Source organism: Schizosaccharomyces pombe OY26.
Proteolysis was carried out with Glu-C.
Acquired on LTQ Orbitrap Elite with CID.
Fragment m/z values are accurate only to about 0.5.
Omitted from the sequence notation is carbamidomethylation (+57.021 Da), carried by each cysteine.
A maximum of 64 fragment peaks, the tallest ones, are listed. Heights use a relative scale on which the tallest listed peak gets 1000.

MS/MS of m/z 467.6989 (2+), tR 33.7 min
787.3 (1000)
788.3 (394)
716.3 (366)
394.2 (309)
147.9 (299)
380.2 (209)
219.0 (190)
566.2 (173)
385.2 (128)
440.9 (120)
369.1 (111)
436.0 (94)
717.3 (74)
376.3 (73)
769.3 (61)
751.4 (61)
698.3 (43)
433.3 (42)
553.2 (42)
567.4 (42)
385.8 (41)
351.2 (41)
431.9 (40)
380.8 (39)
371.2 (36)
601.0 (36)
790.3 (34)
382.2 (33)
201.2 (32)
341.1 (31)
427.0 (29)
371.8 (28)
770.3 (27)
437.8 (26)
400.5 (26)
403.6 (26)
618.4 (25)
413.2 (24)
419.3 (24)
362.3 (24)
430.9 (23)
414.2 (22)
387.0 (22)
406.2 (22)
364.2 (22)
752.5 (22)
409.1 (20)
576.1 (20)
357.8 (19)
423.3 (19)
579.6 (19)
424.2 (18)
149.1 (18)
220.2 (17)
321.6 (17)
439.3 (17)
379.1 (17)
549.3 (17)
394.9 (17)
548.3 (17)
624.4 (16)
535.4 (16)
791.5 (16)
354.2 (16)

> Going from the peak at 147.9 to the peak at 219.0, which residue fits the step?
Gap: 71.1 | Match: alanine (A) | Residue mass: 71.0

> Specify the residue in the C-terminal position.
That is glutamate (E).

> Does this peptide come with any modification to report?
None to report.

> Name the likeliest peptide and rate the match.
GSSHPSYAE
Estimated confidence: 0.99

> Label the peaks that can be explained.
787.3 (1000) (b8)
788.3 (394) (b8 isotope)
716.3 (366) (b7)
394.2 (309) (b8++)
147.9 (299) (y1)
380.2 (209) (?)
219.0 (190) (y2)
566.2 (173) (y5)
385.2 (128) (b8-H2O++)
440.9 (120) (?)
369.1 (111) (b4)
436.0 (94) (?)
717.3 (74) (b7 isotope)
376.3 (73) (?)
769.3 (61) (b8-H2O)
751.4 (61) (?)
698.3 (43) (b7-H2O)
433.3 (42) (?)
553.2 (42) (b6)
567.4 (42) (y5 isotope)
385.8 (41) (?)
351.2 (41) (b4-H2O)
431.9 (40) (?)
380.8 (39) (?)
371.2 (36) (?)
601.0 (36) (?)
790.3 (34) (y7)
382.2 (33) (y3)
201.2 (32) (y2-H2O)
341.1 (31) (?)
427.0 (29) (?)
371.8 (28) (?)
770.3 (27) (b8-H2O isotope)
437.8 (26) (?)
400.5 (26) (?)
403.6 (26) (?)
618.4 (25) (?)
413.2 (24) (?)
419.3 (24) (?)
362.3 (24) (?)
430.9 (23) (?)
414.2 (22) (?)
387.0 (22) (?)
406.2 (22) (?)
364.2 (22) (y3-H2O)
752.5 (22) (?)
409.1 (20) (?)
576.1 (20) (?)
357.8 (19) (?)
423.3 (19) (?)
579.6 (19) (?)
424.2 (18) (?)
149.1 (18) (?)
220.2 (17) (?)
321.6 (17) (?)
439.3 (17) (?)
379.1 (17) (?)
549.3 (17) (?)
394.9 (17) (?)
548.3 (17) (?)
624.4 (16) (?)
535.4 (16) (?)
791.5 (16) (y7 isotope)
354.2 (16) (?)

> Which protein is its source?
Uncharacterized protein C11C11.06c (SPBC11C11.06c, Q10195), residues 6 to 14.

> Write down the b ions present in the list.
b4, b6, b7 and b8.